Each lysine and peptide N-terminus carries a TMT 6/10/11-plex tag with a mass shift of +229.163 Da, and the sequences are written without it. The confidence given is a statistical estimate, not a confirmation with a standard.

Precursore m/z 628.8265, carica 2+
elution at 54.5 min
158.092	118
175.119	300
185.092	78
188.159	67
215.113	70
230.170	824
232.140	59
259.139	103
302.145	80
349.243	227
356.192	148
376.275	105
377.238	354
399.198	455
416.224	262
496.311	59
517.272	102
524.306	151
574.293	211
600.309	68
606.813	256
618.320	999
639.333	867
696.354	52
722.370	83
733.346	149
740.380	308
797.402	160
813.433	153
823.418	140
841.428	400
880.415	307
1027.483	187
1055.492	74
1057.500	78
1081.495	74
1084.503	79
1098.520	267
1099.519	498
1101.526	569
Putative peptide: FFDTTPSGR
Certainty: confident
Molecular formula: C54[13C]4H86N13[15N]O17 | Theoretical neutral mass: 1255.6400 Da | Bonds covered: 7 of 8 | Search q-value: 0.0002 | Measured neutral mass: 1255.638 Da
Peak assignments:
175.119 → y1
232.140 → y2
416.224 → y4
517.272 → y5
259.139 → y5++
618.320 → y6
733.346 → y7
880.415 → y8
377.238 → b1
524.306 → b2
639.333 → b3
740.380 → b4
841.428 → b5
158.092 → y1-NH3
215.113 → y2-NH3
302.145 → y3-NH3
399.198 → y4-NH3
600.309 → y6-H2O
722.370 → b4-H2O
823.418 → b5-H2O
349.243 → a1
496.311 → a2
813.433 → a5
185.092 → internal PS
230.170 → whole tag

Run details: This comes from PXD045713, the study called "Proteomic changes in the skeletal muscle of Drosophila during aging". Sample source (organism): Drosophila melanogaster. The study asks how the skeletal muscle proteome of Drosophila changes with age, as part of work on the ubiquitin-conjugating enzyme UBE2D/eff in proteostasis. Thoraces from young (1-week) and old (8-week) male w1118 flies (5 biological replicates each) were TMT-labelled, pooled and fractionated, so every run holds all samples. Experimental condition: run type: fraction series; strain: w1118; material: thorax (skeletal muscle), male; mixed conditions: age 1 week and 8 weeks; fraction: 1. The enzyme used for digestion was trypsin. These are HCD spectra acquired on Orbitrap Fusion.